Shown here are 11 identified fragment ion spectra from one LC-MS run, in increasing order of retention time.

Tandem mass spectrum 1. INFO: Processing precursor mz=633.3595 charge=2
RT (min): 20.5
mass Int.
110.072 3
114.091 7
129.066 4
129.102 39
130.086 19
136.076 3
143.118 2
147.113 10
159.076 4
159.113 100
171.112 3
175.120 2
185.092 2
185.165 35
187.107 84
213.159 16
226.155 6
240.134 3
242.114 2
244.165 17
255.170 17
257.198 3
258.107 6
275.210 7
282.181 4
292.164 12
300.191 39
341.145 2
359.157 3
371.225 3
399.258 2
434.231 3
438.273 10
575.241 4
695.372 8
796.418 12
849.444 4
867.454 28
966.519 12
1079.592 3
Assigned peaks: 129.066 -> internal GA | 129.102 -> y1-H2O+ | 130.086 -> y1-NH3+ | 136.076 -> imm(Y) | 143.118 -> internal VA-CO | 147.113 -> y1+ | 159.076 -> internal TG | 159.113 -> a2+ | 171.112 -> internal VA | 185.165 -> internal VI-CO | 187.107 -> b2+ | 213.159 -> internal VI | 257.198 -> y2-H2O+ | 258.107 -> internal GAE | 275.210 -> y2+ | 282.181 -> b3-H2O+ | 292.164 -> internal YK | 300.191 -> b3+ | 359.157 -> internal TGAE | 399.258 -> b4+ | 434.231 -> y8++ | 438.273 -> y3+ | 695.372 -> y6+ | 796.418 -> y7+ | 849.444 -> y8-H2O+ | 867.454 -> y8+ | 966.519 -> y9+
Candidate: SVIVATGAEYKK - 99%
Formula: C57H96N14O18 | Mass error: +1.4 ppm | Protein match: Thioredoxin reductase (trxB, A0A0B6AAU2) | Residues whose order the peaks leave open: S1-V2, G7-E9

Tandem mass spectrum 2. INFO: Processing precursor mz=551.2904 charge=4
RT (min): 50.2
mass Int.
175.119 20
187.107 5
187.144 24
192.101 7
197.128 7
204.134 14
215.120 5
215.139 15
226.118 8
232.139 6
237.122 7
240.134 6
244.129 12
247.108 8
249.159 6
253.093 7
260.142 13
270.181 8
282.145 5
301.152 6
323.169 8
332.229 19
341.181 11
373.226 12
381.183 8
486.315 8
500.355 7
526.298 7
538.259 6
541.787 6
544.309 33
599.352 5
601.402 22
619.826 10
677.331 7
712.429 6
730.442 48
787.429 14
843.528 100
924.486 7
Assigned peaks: 187.107 -> y2-NH3+ | 204.134 -> y2+ | 226.118 -> b3-H2O+ | 244.129 -> b3+ | 301.152 -> internal DKG | 332.229 -> y3+ | 341.181 -> internal PDK | 526.298 -> y5-H2O+ | 541.787 -> y11++ | 544.309 -> y5+ | 619.826 -> y13++ | 787.429 -> y8+ | 924.486 -> y9+
Candidate: SGVYTLTLEGVSAHGSVPDKGK - 90%
Formula: C96H156N26O33 | Mass error: -0.1 ppm | Protein match: Dipeptidase family protein (BG04_1831, A0A0B6A6T8) | Residues whose order the peaks leave open: S1-V3, Y4-E9, G10-V11, S12-A13, G15-V17, P18-D19, G21-K22
Looks chimeric with: MKIETLLVR (2+), giving 175.119 -> y1+ | 260.142 -> b2+ | 373.226 -> b3+ | 500.355 -> y4+ | 601.402 -> y5+ | 730.442 -> y6+ | 843.528 -> y7+

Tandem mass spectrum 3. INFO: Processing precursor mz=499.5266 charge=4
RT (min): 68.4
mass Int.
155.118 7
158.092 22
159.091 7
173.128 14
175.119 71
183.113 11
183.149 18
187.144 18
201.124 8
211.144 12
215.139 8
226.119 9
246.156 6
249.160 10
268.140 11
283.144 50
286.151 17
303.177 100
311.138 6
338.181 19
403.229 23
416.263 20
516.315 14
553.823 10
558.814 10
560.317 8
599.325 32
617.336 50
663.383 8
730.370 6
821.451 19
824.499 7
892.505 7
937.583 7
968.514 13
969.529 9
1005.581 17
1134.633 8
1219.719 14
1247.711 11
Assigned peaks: 158.092 -> y1-NH3+ | 173.128 -> internal SL-CO | 175.119 -> y1+ | 183.113 -> internal SL-H2O | 183.149 -> internal PI-CO | 187.144 -> internal LT-CO | 201.124 -> internal SL | 211.144 -> internal PI | 215.139 -> internal LT | 246.156 -> y2+ | 283.144 -> a2+ | 286.151 -> y3-NH3+ | 303.177 -> y3+ | 311.138 -> b2+ | 416.263 -> y4+ | 558.814 -> b9-H2O++ | 560.317 -> y6+ | 599.325 -> y7-H2O+ | 617.336 -> y7+ | 730.370 -> y8-H2O+ | 1134.633 -> b9+ | 1219.719 -> a10+ | 1247.711 -> b10+
Candidate: FYDKRPILTIMGGSLGAR - 99%
Formula: C90H147N25O24S | Mass error: +0.1 ppm | Protein match: UDP-N-acetylglucosamine--N-acetylmuramyl-(pentapeptide) pyrophosphoryl-undecaprenol N-acetylglucosamine transferase (murG, A0A0B6AZZ7) | Residues whose order the peaks leave open: F1-Y2, D3-T9, G13-S14
Looks chimeric with: IDGDKFSAFIVER (3+), giving 403.229 -> y3+ | 516.315 -> y4+ | 663.383 -> y5+ | 821.451 -> y7+ | 968.514 -> y8+

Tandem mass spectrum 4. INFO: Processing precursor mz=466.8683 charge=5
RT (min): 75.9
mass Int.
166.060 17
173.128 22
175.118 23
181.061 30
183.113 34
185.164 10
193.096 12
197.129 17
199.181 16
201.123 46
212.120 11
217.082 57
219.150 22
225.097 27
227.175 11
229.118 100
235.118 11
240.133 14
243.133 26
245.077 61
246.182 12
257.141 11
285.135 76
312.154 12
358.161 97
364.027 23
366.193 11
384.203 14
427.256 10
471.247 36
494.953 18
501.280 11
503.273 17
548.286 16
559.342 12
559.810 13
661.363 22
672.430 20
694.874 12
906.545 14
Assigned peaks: 201.123 -> a2+ | 229.118 -> b2+ | 246.182 -> y2+ | 358.161 -> b3+ | 384.203 -> internal VFH | 427.256 -> internal LAEI | 471.247 -> b4+ | 548.286 -> internal PHLAE | 559.342 -> y5+ | 661.363 -> internal PHLAEI | 672.430 -> y6+ | 906.545 -> y8+
Candidate: IDEIIVFHSLEKPHLAEIVK - 90%
Formula: C109H176N26O30 | Mass error: +0.2 ppm | Protein match: Negative regulator of genetic competence ClpC/MecB (clpC, A0A0B6AUG9) | Residues whose order the peaks leave open: I1-D2, I5-K12, P13-H14, A16-I18, V19-K20

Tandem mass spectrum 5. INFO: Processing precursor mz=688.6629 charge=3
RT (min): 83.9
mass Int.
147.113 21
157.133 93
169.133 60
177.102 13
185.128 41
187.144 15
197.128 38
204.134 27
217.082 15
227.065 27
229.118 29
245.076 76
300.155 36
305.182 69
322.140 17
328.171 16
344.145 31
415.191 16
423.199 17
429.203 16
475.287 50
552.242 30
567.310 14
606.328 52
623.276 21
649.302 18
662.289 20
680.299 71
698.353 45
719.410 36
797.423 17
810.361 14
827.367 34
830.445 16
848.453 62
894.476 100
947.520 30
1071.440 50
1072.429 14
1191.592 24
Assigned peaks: 147.113 -> y1+ | 322.140 -> internal SYA | 328.171 -> internal PVM | 344.145 -> internal EDV | 423.199 -> b4+ | 552.242 -> b5+ | 567.310 -> y5+ | 623.276 -> b6+ | 649.302 -> internal PVMSYA | 662.289 -> b7-H2O+ | 680.299 -> b7+ | 698.353 -> y6+ | 797.423 -> y7+ | 827.367 -> b8+ | 894.476 -> y8+ | 1071.440 -> b10+
Candidate: HGLDEAGFEDVPVMSYAVK - 99%
Formula: C92H138N22O30S | Mass error: -0.1 ppm | Protein match: Delta-aminolevulinic acid dehydratase (BG04_1673, A0A0B6A772) | Residues whose order the peaks leave open: H1-D4, E9-D10, S15-V18
Looks chimeric with: ALDEVELMGLTGK (2+), giving 185.128 -> b2+ | 204.134 -> y2+ | 300.155 -> b3+ | 305.182 -> y3+ | 475.287 -> y5+ | 606.328 -> y6+ | 719.410 -> y7+ | 848.453 -> y8+ | 947.520 -> y9+ | 1191.592 -> y11+

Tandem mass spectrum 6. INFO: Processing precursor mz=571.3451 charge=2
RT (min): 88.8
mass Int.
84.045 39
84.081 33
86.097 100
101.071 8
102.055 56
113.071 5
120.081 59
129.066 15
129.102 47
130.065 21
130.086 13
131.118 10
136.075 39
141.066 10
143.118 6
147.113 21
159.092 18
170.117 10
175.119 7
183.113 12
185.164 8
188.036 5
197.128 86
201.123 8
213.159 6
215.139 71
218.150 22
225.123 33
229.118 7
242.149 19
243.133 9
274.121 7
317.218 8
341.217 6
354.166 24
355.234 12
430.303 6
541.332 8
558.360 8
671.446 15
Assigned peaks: 84.045 -> imm(E-H2O) | 84.081 -> imm(K-NH3) | 86.097 -> imm(L/I) | 101.071 -> imm(Q) | 102.055 -> a1+ | 129.102 -> y1-H2O+ | 130.086 -> y1-NH3+ | 147.113 -> y1+ | 185.164 -> internal VL-CO | 201.123 -> y2-NH3+ | 213.159 -> internal VL | 215.139 -> a2+ | 218.150 -> y2+ | 225.123 -> b2-H2O+ | 229.118 -> internal EV | 242.149 -> internal LQ | 243.133 -> b2+ | 317.218 -> y3+ | 341.217 -> internal VLQ | 354.166 -> b3-H2O+ | 355.234 -> internal LQL | 430.303 -> y4+ | 541.332 -> y5-NH3+ | 558.360 -> y5+ | 671.446 -> y6+
Candidate: ELEVLQLVAK - 99%
Formula: C52H92N12O16 | Mass error: +0.2 ppm | Protein match: Bacterial regulatory s, luxR family protein (BG04_173, A0A0B6AWH2) | Residues whose order the peaks leave open: E1-L2, E3-V4

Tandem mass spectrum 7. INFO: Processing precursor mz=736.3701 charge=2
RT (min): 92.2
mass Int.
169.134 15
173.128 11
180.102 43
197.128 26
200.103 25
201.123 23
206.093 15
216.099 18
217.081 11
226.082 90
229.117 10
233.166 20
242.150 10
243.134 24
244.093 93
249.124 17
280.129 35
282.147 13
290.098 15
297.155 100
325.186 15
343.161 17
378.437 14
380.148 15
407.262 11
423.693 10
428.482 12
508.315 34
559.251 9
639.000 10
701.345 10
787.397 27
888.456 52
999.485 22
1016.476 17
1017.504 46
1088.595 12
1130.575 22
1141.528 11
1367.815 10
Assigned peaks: 216.099 -> a2+ | 226.082 -> b2-H2O+ | 244.093 -> b2+ | 343.161 -> b3+ | 407.262 -> y3+ | 508.315 -> y4+ | 999.485 -> y8-NH3+ | 1016.476 -> y8+
Candidate: ENVIETYDTFLK - 90%
Formula: C67H102N14O23 | Mass error: +1.0 ppm | Protein match: 2-succinyl-5-enolpyruvyl-6-hydroxy-3-cyclohexene-1-carboxylate synthase (menD, A0A0B6AAD5) | Residues whose order the peaks leave open: E1-N2, E5-D8, F10-K12

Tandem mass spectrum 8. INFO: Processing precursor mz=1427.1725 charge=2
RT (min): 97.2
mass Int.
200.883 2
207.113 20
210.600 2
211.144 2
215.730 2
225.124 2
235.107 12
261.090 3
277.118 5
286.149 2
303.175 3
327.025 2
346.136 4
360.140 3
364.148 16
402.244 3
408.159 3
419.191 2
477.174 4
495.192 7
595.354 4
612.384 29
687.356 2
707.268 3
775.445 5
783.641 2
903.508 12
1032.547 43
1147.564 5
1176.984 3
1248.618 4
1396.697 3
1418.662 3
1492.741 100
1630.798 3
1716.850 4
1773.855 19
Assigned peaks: 207.113 -> a2+ | 211.144 -> internal PI | 235.107 -> b2+ | 261.090 -> internal EM | 277.118 -> internal FE | 286.149 -> y2-NH3+ | 303.175 -> y2+ | 346.136 -> b3-H2O+ | 360.140 -> internal TEE | 364.148 -> b3+ | 402.244 -> y3+ | 408.159 -> internal FEM | 477.174 -> b4-H2O+ | 495.192 -> b4+ | 595.354 -> y5-NH3+ | 612.384 -> y5+ | 775.445 -> y6+ | 903.508 -> y7+ | 1032.547 -> y8+ | 1147.564 -> y9+ | 1248.618 -> y10+ | 1418.662 -> precursor-NH3++ | 1492.741 -> y12+ | 1716.850 -> y14+ | 1773.855 -> y15+
Candidate: SFEMITEELGSHPFTDEQYPIVQR - 99%
Formula: C127H189N31O42S | Mass error: -0.8 ppm | Protein match: Precorrin-8X methylmutase family protein (BG04_5072, A0A0B6AFR6) | Residues whose order the peaks leave open: S1-F2, I5-L9, S11-H12, P13-F14, P20-I21, Q23-R24

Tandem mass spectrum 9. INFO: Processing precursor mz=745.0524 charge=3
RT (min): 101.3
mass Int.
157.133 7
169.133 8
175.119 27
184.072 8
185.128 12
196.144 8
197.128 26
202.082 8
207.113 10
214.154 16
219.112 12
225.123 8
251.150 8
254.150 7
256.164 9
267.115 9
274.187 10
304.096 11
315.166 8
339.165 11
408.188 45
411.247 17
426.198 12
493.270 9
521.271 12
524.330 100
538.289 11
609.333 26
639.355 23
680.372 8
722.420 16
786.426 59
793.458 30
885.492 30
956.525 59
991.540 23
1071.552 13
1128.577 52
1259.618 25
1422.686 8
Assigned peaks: 157.133 -> internal LA-CO | 175.119 -> y1+ | 184.072 -> internal NS-H2O | 185.128 -> internal LA | 202.082 -> internal NS | 214.154 -> a2+ | 225.123 -> b2-NH3+ | 251.150 -> internal LH | 256.164 -> internal ALA | 274.187 -> y2+ | 304.096 -> internal MGD | 315.166 -> internal LNS | 339.165 -> b3-NH3+ | 411.247 -> y3+ | 426.198 -> b4-NH3+ | 524.330 -> y4+ | 609.333 -> b6-H2O+ | 639.355 -> y5+ | 722.420 -> b7-H2O+ | 786.426 -> y6+ | 793.458 -> b8-H2O+ | 885.492 -> y7+ | 956.525 -> y8+ | 1071.552 -> y9+ | 1128.577 -> y10+ | 1259.618 -> y11+ | 1422.686 -> y12+
Candidate: QLNSLALAYMGDAVFDLHVR - 99%
Formula: C100H157N27O29S | Mass error: -0.3 ppm | Protein match: Mini-ribonuclease 3 (mrnC, A0A0B6AQR3) | Residues whose order the peaks leave open: Q1-A8

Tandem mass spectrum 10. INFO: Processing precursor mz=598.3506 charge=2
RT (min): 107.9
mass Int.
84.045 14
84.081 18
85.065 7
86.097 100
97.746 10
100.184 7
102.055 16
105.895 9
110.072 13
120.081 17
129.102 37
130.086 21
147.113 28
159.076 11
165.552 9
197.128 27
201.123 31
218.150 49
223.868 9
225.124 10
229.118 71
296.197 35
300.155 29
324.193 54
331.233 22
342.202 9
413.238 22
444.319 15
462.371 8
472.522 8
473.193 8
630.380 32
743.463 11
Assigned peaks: 84.045 -> a1+ | 84.081 -> imm(K-NH3) | 86.097 -> imm(L/I) | 102.055 -> imm(E) | 129.102 -> y1-H2O+ | 130.086 -> y1-NH3+ | 147.113 -> y1+ | 197.128 -> a2+ | 201.123 -> y2-NH3+ | 218.150 -> y2+ | 225.124 -> b2+ | 229.118 -> internal VE | 296.197 -> a3+ | 300.155 -> internal IAD | 324.193 -> b3+ | 331.233 -> y3+ | 342.202 -> internal LVE | 413.238 -> internal VEIA | 444.319 -> y4+ | 630.380 -> y6+ | 743.463 -> y7+
Candidate: [Gln->pyro-Glu]-QLVEIADIIAK - 99%
Formula: C55H94N12O17 | Mass error: +0.5 ppm | Protein match: Endolytic murein transglycosylase (mltG, A0A0B6AYW2) | Residues whose order the peaks leave open: Q1-L2, A6-D7

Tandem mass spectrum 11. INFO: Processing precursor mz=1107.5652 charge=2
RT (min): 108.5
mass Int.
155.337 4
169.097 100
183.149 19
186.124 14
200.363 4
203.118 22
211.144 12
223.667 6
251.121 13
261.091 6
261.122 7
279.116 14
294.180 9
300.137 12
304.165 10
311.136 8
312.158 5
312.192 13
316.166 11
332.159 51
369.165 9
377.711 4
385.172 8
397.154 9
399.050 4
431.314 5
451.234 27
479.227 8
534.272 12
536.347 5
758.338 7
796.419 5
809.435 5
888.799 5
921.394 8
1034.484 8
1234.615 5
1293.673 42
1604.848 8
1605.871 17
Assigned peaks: 251.121 -> a2+ | 279.116 -> b2+ | 536.347 -> y4+ | 796.419 -> y6+ | 1293.673 -> y11+ | 1604.848 -> y14+
Candidate: FMPAYPITPASEIMEYLIK - 90%
Formula: C105H160N20O28S2 | Mass error: +0.3 ppm | Protein match: Acceptor oxidoreductase, alpha subunit (BG04_1031, A0A0B6ARH1) | Residues whose order the peaks leave open: F1-M2, P3-Y5, P6-T8, P9-I13, M14-E15, Y16-K19

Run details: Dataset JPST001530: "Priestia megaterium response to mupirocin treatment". The sample was obtained from Priestia megaterium NBRC 15308 = ATCC 14581. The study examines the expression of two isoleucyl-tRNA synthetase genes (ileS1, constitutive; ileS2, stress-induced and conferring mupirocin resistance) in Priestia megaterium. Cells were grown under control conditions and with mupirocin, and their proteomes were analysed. Proteomic analysis of Priestia megaterium cells on a Q Exactive mass spectrometer. Proteins were cut into peptides with trypsin. MS/MS acquired on Q Exactive.